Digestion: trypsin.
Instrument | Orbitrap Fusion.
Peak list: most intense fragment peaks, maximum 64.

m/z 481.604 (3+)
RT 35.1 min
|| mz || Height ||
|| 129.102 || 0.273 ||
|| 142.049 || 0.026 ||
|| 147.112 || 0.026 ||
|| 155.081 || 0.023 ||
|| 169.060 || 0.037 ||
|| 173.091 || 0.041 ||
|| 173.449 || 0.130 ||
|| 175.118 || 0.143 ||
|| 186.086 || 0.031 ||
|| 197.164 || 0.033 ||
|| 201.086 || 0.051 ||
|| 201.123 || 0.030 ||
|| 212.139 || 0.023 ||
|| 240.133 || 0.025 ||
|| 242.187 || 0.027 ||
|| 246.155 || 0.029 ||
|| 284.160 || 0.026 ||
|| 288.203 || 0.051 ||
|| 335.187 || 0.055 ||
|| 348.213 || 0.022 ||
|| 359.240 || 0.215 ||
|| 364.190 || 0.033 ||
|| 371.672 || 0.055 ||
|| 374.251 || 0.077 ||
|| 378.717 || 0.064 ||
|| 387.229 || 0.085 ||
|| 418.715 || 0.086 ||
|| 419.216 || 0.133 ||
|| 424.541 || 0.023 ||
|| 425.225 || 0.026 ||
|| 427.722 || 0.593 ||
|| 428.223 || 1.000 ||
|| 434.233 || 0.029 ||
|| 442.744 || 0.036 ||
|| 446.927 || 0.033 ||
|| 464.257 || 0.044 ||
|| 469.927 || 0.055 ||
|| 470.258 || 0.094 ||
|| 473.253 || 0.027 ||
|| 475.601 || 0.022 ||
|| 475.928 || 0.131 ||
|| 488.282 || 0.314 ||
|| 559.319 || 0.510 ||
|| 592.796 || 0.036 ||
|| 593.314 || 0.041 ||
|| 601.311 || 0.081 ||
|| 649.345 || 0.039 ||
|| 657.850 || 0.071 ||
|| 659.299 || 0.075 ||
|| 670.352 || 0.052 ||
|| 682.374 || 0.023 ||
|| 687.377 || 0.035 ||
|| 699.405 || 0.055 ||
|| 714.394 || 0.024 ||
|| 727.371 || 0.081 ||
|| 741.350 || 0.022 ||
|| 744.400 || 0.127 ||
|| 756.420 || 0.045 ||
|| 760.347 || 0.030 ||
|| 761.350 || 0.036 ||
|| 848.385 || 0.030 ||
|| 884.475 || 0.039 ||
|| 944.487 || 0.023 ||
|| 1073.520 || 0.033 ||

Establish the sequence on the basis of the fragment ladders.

The precursor appears at m/z 481.604 with charge 3+; its neutral mass is 1441.790 Da.

Starting from water plus a proton (19.018), the y series reads from the C-terminus:
y1 175.118: +156.100 = R
y2 288.203: +113.085 = L/I
y3 359.240: +71.037 = A
y4 488.282: +129.042 = E
y5 559.319: +71.037 = A
y6 687.377: +128.058 = Q
y7 744.400: +57.023 = G
y9 944.487: +200.087 = a mass that would fit A + E
y10 1073.520: +129.033 = E
Last y ion to whole peptide (MH+): 369.28 = a stretch of undetermined residues

b ions: N-terminus first, starting mass one proton (1.007):
b2 242.187: +241.180 = a mass that would fit K + L/I
b? 699.405: +457.218 = a stretch of undetermined residues
b? 756.420: +57.015 = G
b? 884.475: +128.055 = Q

b 242.187 plus y 1073.520 differs from the neutral mass plus two protons by 128.10 = K

Putting the steps together: <241.180>KE<200.087>GQAEALR. This is not a full sequence. Read L as L or I.

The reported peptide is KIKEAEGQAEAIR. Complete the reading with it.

241.180 = KI (calculated 241.179)
200.087 = AE (calculated 200.080)
Whole peptide: calculated 1441.789 Da, measured 1441.790.

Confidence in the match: 0.99
Identified fragments: y1 175.118, y2 288.203, y3 359.240, y4 488.282, y5 559.319, y6 687.377, y7 744.400, y9 944.487, y10 1073.520, y11++ 601.311, y12++ 657.850, b2 242.187, b6 699.405, b7 756.420, b7++ 378.717, b8 884.475, b8++ 442.744, y6-NH3 670.352, y6-H2O++ 335.187, y7-NH3 727.371, y7-NH3++ 364.190, y8-H2O++ 428.223, y11-NH3++ 592.796, y12-NH3++ 649.345, b6-NH3 682.374, b8-NH3++ 434.233, precursor-H2O+++ 475.601, precursor-NH3+++ 475.928, EA-CO internal 173.091, GQ internal 186.086, EA internal 201.086